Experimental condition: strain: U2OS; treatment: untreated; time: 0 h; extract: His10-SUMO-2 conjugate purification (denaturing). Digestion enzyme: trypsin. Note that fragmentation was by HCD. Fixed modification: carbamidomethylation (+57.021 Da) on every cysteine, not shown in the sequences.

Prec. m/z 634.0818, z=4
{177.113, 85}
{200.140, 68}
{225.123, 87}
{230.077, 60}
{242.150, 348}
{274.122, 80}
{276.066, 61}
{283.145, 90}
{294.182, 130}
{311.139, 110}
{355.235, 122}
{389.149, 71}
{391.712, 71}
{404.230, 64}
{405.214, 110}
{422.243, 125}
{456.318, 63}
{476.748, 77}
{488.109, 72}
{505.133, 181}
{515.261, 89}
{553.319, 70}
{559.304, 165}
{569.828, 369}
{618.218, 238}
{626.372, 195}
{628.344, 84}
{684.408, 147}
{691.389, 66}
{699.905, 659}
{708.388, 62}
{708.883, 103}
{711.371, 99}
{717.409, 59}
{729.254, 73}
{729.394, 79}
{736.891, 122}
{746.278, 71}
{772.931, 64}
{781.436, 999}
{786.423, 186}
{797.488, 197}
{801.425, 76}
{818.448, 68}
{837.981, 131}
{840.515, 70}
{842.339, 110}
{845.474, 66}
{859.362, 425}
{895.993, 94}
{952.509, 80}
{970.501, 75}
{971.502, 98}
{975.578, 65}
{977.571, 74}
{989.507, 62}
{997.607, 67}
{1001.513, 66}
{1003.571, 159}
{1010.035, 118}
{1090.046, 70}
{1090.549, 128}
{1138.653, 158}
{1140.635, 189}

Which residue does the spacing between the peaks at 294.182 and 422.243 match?
That is a gap of 128.061, so it matches glutamine (Q) (residue mass 128.059).

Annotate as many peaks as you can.
294.182: y2
422.243: y3
559.304: y4
1138.653: y9
569.828: y9 2+
626.372: y10 2+
699.905: y11 2+
781.436: y12 2+
837.981: y13 2+
952.509: y15 2+
1010.035: y16 2+
1090.046: y17 2+
242.150: b2
355.235: b3
515.261: b4
859.362: b7
404.230: y3-H2O
405.214: y3-NH3
691.389: y11-NH3 2+
772.931: y12-NH3 2+
1001.513: y16-NH3 2+
225.123: b2-NH3
842.339: b7-NH3
230.077: internal-DN
274.122: internal-LC
276.066: internal-CD
283.145: internal-YF-CO
311.139: internal-YF
389.149: internal-LCD
505.133: internal-CDND
1090.549: y17 2+ 13C

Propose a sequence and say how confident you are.
IQLCDNDIYFIPRNVIHQFK (near certain, 99%)

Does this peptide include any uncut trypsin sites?
missed=1; after R13.

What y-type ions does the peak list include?
y2, y3, y4, y9, y10, y11, y12, y13, y15, y16 and y17.

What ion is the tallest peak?
At m/z 781.436 the ion is y12 2+, which denotes the last 12 residues (YFIPRNVIHQFK), charge 2+.

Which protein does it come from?
Lysine-specific demethylase 9 (RSBN1, Q5VWQ0), residues 668 to 687.